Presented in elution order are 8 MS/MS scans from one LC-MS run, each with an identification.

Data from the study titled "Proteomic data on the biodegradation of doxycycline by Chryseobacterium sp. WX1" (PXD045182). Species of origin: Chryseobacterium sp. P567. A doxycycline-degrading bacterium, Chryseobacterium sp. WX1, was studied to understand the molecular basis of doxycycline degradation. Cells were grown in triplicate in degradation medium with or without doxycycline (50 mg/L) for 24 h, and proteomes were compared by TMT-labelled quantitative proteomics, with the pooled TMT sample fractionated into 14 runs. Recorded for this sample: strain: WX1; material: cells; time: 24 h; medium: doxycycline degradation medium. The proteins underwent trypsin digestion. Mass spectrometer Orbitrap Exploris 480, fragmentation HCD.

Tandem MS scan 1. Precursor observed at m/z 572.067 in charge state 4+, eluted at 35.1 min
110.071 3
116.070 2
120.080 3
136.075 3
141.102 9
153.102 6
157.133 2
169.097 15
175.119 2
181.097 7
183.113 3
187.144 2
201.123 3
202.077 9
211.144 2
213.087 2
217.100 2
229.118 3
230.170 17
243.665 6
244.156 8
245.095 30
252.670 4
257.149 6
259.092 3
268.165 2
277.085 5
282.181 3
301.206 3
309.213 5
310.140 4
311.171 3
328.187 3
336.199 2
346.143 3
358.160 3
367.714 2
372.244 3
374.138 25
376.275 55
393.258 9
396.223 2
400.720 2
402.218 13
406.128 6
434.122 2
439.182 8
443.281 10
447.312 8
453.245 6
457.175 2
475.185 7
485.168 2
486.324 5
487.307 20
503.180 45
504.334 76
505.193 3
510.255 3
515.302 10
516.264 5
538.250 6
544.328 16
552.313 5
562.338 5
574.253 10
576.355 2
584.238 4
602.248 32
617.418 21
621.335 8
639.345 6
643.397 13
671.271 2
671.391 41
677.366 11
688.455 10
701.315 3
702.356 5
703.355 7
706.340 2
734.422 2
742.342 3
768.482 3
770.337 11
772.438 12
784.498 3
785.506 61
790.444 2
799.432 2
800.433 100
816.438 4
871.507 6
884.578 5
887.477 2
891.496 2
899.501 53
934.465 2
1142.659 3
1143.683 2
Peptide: [TMT6plex]-GDLGVEVPM[Oxidation]EEVPAIQK[TMT6plex]
Posterior probability: 99%
Modified residues: a TMT 6/10/11-plex tag on the N-terminus, oxidation on M9 and a TMT 6/10/11-plex tag on K17
Backbone bonds with an ion: 12 of 16
Explained peaks: 800.433 b6; 504.334 y2; 785.506 y5; 376.275 y1; 899.501 b7; 503.180 internal PM[Oxidation]EE; 671.391 b5; 602.248 internal PM[Oxidation]EEV; 245.095 internal PM[Oxidation]; 374.138 internal PM[Oxidation]E; 617.418 y3; 487.307 a3; 230.170 tag ion; 169.097 internal PA; 402.218 b2; 643.397 a5; 772.438 a6; 688.455 y4; 515.302 b3; 141.102 internal PA-CO; 393.258 y5(2+); 244.156 y2-NH3(2+); 406.128 internal M[Oxidation]EE; 871.507 a7; 277.085 internal M[Oxidation]E; 884.578 y6; 309.213 y3(2+); 486.324 y2-H2O; 252.670 y2(2+); 328.187 internal VEV; 1142.659 y8; 282.181 internal PAI; 201.123 internal DL-CO; 505.193 internal M[Oxidation]EEV; 358.160 internal EEV; 229.118 internal DL; 259.092 internal EE; 768.482 y5-NH3; 268.165 internal VPA; 217.100 internal PM[Oxidation]-CO

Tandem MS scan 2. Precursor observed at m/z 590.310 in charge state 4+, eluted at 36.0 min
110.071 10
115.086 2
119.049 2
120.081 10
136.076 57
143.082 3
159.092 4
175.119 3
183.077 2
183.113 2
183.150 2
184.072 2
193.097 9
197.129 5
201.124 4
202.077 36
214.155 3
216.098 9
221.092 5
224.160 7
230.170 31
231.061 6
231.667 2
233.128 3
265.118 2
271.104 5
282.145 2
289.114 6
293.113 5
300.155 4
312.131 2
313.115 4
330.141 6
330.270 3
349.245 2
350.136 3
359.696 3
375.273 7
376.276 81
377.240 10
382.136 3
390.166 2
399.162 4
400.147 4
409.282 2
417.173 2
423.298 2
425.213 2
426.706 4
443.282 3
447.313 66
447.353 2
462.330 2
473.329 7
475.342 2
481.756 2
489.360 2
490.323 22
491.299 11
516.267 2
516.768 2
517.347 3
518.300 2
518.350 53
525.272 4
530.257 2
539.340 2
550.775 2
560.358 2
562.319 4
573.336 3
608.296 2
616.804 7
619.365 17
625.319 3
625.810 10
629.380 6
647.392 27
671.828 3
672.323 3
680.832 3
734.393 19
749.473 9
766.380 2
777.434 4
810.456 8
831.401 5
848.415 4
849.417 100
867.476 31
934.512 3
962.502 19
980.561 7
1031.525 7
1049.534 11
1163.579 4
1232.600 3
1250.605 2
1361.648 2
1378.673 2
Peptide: [TMT6plex]-FIEDDLSNSQIGYEAAK[TMT6plex]
Posterior probability: 99%
Modified residues: a TMT 6/10/11-plex tag on the N-terminus and a TMT 6/10/11-plex tag on K17
Backbone bonds with an ion: 16 of 16
Explained peaks: 849.417 b5; 376.276 y1; 447.313 y2; 136.076 imm Y; 518.350 y3; 230.170 tag ion; 867.476 y6; 647.392 y4; 490.323 b2; 734.393 b4; 962.502 b6; 619.365 b3; 1049.534 b7; 120.081 imm F; 377.240 b1; 193.097 internal GY-CO; 216.098 internal SQ; 810.456 y5; 980.561 y7; 1031.525 b7-H2O; 224.160 y2(2+); 629.380 y4-H2O; 330.141 internal NSQ; 231.061 internal DD; 289.114 internal SNS; 221.092 internal GY; 831.401 b5-H2O; 271.104 internal SNS-H2O; 293.113 internal YE; 201.124 internal LS; 1163.579 b8; 143.082 internal AA; 350.136 internal GYE; 1232.600 b9-H2O; 934.512 a6; 1378.673 b10; 417.173 internal SNSQ; 115.086 internal AA-CO; 349.245 a1; 312.131 internal NSQ-H2O; 1361.648 b10-NH3; 1250.605 b9; 462.330 a2; 265.118 internal YE-CO; 183.113 internal LS-H2O

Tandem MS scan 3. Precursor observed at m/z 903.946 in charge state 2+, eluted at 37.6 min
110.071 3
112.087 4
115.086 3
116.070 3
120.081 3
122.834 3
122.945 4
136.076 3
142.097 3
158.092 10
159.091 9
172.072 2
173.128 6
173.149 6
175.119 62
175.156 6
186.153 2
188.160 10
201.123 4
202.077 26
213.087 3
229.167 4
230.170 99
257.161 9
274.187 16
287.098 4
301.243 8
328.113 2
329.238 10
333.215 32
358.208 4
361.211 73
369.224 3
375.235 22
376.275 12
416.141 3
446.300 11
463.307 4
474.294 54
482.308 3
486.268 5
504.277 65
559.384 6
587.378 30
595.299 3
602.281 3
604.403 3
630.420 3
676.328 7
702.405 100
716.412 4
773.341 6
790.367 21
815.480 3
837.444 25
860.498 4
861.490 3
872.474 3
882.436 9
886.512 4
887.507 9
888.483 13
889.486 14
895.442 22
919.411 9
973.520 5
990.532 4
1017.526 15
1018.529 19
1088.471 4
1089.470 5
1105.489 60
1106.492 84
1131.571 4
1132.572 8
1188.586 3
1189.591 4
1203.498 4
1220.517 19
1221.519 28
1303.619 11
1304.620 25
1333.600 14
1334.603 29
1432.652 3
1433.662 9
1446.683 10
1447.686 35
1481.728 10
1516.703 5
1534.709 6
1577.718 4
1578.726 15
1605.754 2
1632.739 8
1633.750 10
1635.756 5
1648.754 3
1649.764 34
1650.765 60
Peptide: [TMT6plex]-MLLDWENGDETVR
Posterior probability: 99%
Modified residues: a TMT 6/10/11-plex tag on the N-terminus
Backbone bonds with an ion: 12 of 12
Source protein: Arginine--tRNA ligase (argS, A0A411DKF6)
Explained peaks: 702.405 b4; 230.170 tag ion; 361.211 b1; 504.277 y4; 175.119 y1; 1105.489 y9; 474.294 b2; 333.215 a1; 587.378 b3; 1221.519 y10+i; 375.235 y3; 895.442 p-NH3(2+); 790.367 y7; 1220.517 y10; 1018.529 b6+i; 274.187 y2; 1017.526 b6; 1333.600 y11; 889.486 b5+i; 888.483 b5; 446.300 a2; 1303.619 b9; 1446.683 y12; 158.092 y1-NH3; 919.411 y8; 257.161 y2-NH3; 159.091 imm W; 676.328 y6; 773.341 y7-NH3; 173.128 internal TV-CO; 559.384 a3; 486.268 y4-H2O; 1089.470 y9-NH3+i; 1131.571 b7; 1203.498 y10-NH3; 1088.471 y9-NH3; 358.208 y3-NH3; 287.098 internal NGD; 201.123 internal TV; 112.087 imm R-NH3; 1189.591 b8+i; 1432.652 b10; 416.141 internal ENGD; 1188.586 b8; 602.281 y5-NH3; 172.072 internal NG

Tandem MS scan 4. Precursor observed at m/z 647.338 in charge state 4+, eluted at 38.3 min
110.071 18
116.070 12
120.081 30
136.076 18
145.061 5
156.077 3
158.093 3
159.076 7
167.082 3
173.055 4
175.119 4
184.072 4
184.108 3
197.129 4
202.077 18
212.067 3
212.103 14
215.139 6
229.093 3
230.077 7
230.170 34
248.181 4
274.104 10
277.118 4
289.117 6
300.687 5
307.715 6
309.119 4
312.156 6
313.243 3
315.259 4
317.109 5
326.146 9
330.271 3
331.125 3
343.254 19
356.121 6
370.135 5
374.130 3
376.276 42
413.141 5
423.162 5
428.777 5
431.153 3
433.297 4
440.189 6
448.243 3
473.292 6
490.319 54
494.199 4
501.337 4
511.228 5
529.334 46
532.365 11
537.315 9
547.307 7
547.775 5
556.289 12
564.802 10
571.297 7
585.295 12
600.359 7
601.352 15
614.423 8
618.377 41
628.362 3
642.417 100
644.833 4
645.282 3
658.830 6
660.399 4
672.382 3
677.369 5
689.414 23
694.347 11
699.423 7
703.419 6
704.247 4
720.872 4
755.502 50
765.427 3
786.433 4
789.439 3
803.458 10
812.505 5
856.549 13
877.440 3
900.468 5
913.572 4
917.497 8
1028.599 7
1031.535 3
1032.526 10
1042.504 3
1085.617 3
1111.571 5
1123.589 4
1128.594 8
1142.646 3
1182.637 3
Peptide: [TMT6plex]-LWIITGDGGSGGDPNNNAQNK[TMT6plex]
Posterior probability: 99%
Modified residues: a TMT 6/10/11-plex tag on the N-terminus and a TMT 6/10/11-plex tag on K21
Backbone bonds with an ion: 17 of 20
Explained peaks: 642.417 b3; 490.319 y2; 755.502 b4; 529.334 b2; 376.276 y1; 618.377 y3; 230.170 tag ion; 689.414 y4; 343.254 b1; 601.352 y3-NH3; 212.103 internal PN; 856.549 b5; 556.289 y8-NH3(2+); 274.104 internal TGD; 564.802 y8(2+); 803.458 y5; 326.146 internal PNN; 614.423 a3; 917.497 y6; 1128.594 y8; 159.076 internal TG; 1028.599 b7; 230.077 internal GDG; 473.292 y2-NH3; 440.189 internal PNNN; 215.139 internal IT; 1111.571 y8-NH3; 145.061 internal GS; 317.109 internal DGGS; 511.228 internal PNNNA; 900.468 y6-NH3; 197.129 internal IT-H2O; 315.259 a1; 501.337 a2; 913.572 b6; 173.055 internal GD; 786.433 y5-NH3; 1031.535 y7; 1085.617 b8; 672.382 y4-NH3; 331.125 internal TGDG; 1142.646 b9; 184.108 internal PN-CO; 229.093 internal NN

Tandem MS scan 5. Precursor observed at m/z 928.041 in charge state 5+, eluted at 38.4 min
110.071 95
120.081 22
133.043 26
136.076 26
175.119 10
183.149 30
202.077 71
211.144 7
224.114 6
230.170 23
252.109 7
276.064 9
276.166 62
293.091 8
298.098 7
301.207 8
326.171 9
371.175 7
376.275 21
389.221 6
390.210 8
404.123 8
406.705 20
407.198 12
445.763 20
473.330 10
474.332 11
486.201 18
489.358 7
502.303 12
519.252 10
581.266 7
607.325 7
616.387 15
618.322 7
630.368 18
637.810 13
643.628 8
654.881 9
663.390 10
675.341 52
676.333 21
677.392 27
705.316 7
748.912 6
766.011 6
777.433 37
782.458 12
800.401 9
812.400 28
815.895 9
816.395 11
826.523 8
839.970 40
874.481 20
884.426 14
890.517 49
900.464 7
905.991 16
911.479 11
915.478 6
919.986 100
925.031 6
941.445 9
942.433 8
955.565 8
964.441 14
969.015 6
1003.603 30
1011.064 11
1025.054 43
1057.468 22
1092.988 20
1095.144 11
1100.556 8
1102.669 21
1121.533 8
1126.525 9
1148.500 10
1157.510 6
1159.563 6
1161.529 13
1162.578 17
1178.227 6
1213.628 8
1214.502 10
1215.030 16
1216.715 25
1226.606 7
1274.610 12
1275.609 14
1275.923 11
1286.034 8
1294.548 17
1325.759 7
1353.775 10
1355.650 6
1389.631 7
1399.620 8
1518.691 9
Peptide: [TMT6plex]-AVTEFLLVNHPLDC[Carbamidomethyl]PIC[Carbamidomethyl]DQAGEC[Carbamidomethyl]HLQDLGYEHGVENTR
Posterior probability: 99%
Modified residues: a TMT 6/10/11-plex tag on the N-terminus, carbamidomethylation on C14, carbamidomethylation on C17 and carbamidomethylation on C23
Backbone bonds with an ion: 30 of 37
Explained peaks: 919.986 b14(2+); 110.071 imm H; 276.166 y2; 675.341 y6; 890.517 b6; 1025.054 b16(2+); 839.970 b13(2+); 777.433 b5; 1003.603 b7; 183.149 internal PL-CO; 812.400 y7; 677.392 b10(2+); 133.043 imm C(cam); 136.076 imm Y; 1216.715 b9; 230.170 tag ion; 1057.468 y18(2+); 120.081 imm F; 1102.669 b8; 1092.988 y19(2+); 406.705 y7(2+); 630.368 b4; 486.201 internal PLDC[Carbamidomethyl]; 1294.548 y22(2+); 1162.578 b18(2+); 964.441 y16(2+); 1275.609 b31(3+); 884.426 y15(2+); 1161.529 y10; 637.810 y11(2+); 1274.610 y11; 782.458 b12(2+); 1095.144 y28(3+); 816.395 y14(2+)+i; 911.479 b14-NH3(2+); 519.252 y4; 1353.775 b10; 175.119 y1; 473.330 a3; 1148.500 y20-NH3(2+); 941.445 y8; 326.171 internal PLD; 815.895 y14(2+); 276.064 internal DC[Carbamidomethyl]; 390.210 y3; 1286.034 y22-NH3(2+); 404.123 internal C[Carbamidomethyl]DQ; 1121.533 b27(3+); 1399.620 y24(2+); 301.207 b1; 1389.631 y12; 581.266 y10(2+); 211.144 internal PL; 298.098 internal C[Carbamidomethyl]H; 618.322 y5; 1226.606 b19(2+); 705.316 y18(3+); 252.109 internal NH; 371.175 internal C[Carbamidomethyl]PI; 224.114 internal NH-CO; 1178.227 b29(3+)

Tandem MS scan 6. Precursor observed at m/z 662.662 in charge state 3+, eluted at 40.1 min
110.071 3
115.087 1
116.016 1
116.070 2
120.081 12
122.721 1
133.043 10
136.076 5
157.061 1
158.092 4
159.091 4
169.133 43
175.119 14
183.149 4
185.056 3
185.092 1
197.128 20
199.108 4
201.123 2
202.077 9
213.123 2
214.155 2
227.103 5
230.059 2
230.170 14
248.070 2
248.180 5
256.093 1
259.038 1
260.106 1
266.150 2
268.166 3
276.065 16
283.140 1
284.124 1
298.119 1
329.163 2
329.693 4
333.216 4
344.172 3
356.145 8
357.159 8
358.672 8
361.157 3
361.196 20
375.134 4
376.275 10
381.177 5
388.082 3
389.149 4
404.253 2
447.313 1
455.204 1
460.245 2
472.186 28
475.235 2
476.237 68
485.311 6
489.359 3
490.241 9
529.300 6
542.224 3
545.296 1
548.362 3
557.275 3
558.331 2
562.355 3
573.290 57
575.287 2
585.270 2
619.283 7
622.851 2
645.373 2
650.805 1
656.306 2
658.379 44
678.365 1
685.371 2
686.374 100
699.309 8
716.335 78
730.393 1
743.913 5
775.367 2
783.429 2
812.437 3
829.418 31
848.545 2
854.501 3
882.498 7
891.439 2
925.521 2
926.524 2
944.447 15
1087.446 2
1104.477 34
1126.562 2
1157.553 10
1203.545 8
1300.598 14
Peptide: [TMT6plex]-MDPIPVC[Carbamidomethyl]DIPEEWR
Posterior probability: 99%
Modified residues: a TMT 6/10/11-plex tag on the N-terminus and carbamidomethylation on C7
Backbone bonds with an ion: 12 of 13
Source protein: NH(3)-dependent NAD(+) synthetase (nadE, A0A411DJC9)
Explained peaks: 686.374 b4; 716.335 y5; 476.237 b2; 573.290 b3; 658.379 a4; 169.133 internal PV-CO; 1104.477 y8; 829.418 y6; 472.186 internal PVC[Carbamidomethyl]D; 361.196 y2; 197.128 internal PV; 276.065 internal C[Carbamidomethyl]D; 944.447 y7; 175.119 y1; 1300.598 y10; 230.170 tag ion; 133.043 imm C(cam); 1157.553 b8; 490.241 y3; 358.672 y5(2+); 1203.545 y9; 699.309 y5-NH3; 357.159 internal PVC[Carbamidomethyl]; 356.145 internal PEE; 882.498 b6; 619.283 y4; 227.103 internal PE; 389.149 internal C[Carbamidomethyl]DI; 199.108 internal PE-CO; 333.216 a1; 159.091 imm W; 375.134 internal VC[Carbamidomethyl]D; 158.092 y1-NH3; 854.501 a6; 344.172 y2-NH3; 542.224 internal PEEW; 248.070 internal C[Carbamidomethyl]D-CO; 1087.446 y8-NH3; 585.270 internal PVC[Carbamidomethyl]DI; 783.429 b5; 545.296 a3; 650.805 y10(2+); 260.106 internal VC[Carbamidomethyl]

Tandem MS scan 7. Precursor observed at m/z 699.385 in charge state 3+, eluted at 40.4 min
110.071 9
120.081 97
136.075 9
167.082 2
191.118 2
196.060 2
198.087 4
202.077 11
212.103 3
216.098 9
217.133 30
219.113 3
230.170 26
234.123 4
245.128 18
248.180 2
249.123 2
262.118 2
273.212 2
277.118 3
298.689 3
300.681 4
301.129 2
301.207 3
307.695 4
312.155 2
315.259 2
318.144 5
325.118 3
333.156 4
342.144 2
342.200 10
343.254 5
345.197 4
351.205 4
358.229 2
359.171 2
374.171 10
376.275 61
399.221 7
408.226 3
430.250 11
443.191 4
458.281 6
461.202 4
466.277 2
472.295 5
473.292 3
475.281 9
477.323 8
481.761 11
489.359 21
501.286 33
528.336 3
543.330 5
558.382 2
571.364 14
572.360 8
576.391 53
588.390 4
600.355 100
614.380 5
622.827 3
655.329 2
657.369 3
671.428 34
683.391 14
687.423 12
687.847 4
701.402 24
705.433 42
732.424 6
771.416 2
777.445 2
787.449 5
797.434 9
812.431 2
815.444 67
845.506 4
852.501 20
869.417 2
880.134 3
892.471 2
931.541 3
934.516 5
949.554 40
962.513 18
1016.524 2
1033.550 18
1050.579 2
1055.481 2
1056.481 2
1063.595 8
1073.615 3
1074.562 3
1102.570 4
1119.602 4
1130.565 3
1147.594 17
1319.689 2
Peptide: [TMT6plex]-AEAVTNFANPFESIK[TMT6plex]
Posterior probability: 99%
Modified residues: a TMT 6/10/11-plex tag on the N-terminus and a TMT 6/10/11-plex tag on K15
Backbone bonds with an ion: 14 of 14
Source protein: S9 family peptidase (EU348_21520, A0A411DTD5)
Explained peaks: 600.355 b4; 120.081 imm F; 815.444 b6; 376.275 y1; 576.391 y3; 705.433 y4; 949.554 y6; 501.286 b3; 217.133 internal PF-CO; 230.170 tag ion; 701.402 b5; 489.359 y2; 852.501 y5; 1033.550 b8; 962.513 b7; 245.128 internal PF; 1147.594 b9; 683.391 b5-H2O; 687.423 y4-H2O; 430.250 b2; 374.171 internal PFE; 797.434 b6-H2O; 475.281 y6(2+); 216.098 internal TN; 1063.595 y7; 572.360 a4; 934.516 a7; 787.449 a6; 198.087 internal TN-H2O; 333.156 internal NFA; 461.202 internal PFES; 234.123 internal NF-CO; 1119.602 a9; 301.207 b1; 931.541 y6-H2O; 473.292 a3; 277.118 internal FE; 219.113 internal FA; 212.103 internal NP; 1130.565 b9-NH3; 466.277 y6-H2O(2+); 262.118 internal NF; 359.171 internal NPF; 558.382 y3-H2O; 249.123 internal FE-CO; 273.212 a1; 1016.524 b8-NH3; 191.118 internal FA-CO

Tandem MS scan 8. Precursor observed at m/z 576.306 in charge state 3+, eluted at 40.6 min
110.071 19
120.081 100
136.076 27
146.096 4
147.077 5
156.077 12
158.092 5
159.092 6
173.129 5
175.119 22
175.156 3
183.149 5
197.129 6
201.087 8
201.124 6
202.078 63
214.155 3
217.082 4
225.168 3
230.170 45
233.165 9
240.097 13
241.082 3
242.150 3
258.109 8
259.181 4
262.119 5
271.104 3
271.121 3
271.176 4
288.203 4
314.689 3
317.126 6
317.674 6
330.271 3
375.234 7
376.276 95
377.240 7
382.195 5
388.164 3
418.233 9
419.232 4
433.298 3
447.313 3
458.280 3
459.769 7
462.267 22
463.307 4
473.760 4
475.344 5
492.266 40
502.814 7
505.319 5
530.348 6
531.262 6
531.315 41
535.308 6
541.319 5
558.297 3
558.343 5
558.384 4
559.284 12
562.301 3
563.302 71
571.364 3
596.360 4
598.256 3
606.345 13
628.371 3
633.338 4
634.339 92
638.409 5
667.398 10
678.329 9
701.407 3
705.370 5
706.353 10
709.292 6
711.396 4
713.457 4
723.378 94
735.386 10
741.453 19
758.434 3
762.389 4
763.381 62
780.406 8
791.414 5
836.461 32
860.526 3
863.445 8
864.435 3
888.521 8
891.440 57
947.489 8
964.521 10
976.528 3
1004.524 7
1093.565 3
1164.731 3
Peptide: [TMT6plex]-FDAAEQLFNSSIR
Posterior probability: 99%
Modified residues: a TMT 6/10/11-plex tag on the N-terminus
Backbone bonds with an ion: 11 of 12
Source protein: Taurine catabolism dioxygenase TauD (EU348_10555, A0A411DMK7)
Explained peaks: 120.081 imm F; 723.378 y6; 634.339 b4; 563.302 b3; 763.381 b5; 891.440 b6; 230.170 tag ion; 492.266 b2; 836.461 y7; 462.267 y4; 175.119 y1; 606.345 a4; 240.097 internal EQ-H2O; 559.284 y5-NH3; 964.521 y8; 706.353 y6-NH3; 735.386 a5; 863.445 a6; 201.087 internal AE; 258.109 internal EQ; 947.489 y8-NH3; 377.240 b1; 1004.524 b7; 375.234 y3; 535.308 a3; 201.124 internal SI; 262.119 internal FN; 158.092 y1-NH3; 705.370 y6-H2O; 173.129 internal SI-CO; 271.176 y2-NH3; 288.203 y2; 473.760 y8-H2O(2+); 1093.565 y9; 214.155 internal QL-CO; 242.150 internal QL; 976.528 a7; 558.297 y5-H2O